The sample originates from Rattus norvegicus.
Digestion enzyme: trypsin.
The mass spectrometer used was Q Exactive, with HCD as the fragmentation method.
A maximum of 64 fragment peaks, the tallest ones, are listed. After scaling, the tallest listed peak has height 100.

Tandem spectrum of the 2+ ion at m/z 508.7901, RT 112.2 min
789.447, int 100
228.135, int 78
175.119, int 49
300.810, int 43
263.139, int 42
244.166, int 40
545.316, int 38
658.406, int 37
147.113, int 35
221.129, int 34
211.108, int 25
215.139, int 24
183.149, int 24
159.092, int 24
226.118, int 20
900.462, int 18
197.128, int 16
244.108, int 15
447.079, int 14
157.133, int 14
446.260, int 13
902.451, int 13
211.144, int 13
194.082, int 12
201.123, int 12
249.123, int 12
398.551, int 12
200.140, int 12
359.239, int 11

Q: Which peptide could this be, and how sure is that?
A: VQMLWALR
How sure: 99%

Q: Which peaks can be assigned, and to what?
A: 159.092 is imm. W, 175.119 is y1, 200.140 is a2, 211.108 is b2-17, 228.135 is b2, 359.239 is y3, 545.316 is y4, 658.406 is y5, 789.447 is y6, 900.462 is y7-17

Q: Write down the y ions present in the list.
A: y1, y3, y4, y5 and y6.

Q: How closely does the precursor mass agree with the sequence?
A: The calculated m/z equals 508.7891; accordingly, the error equals +1.9 ppm.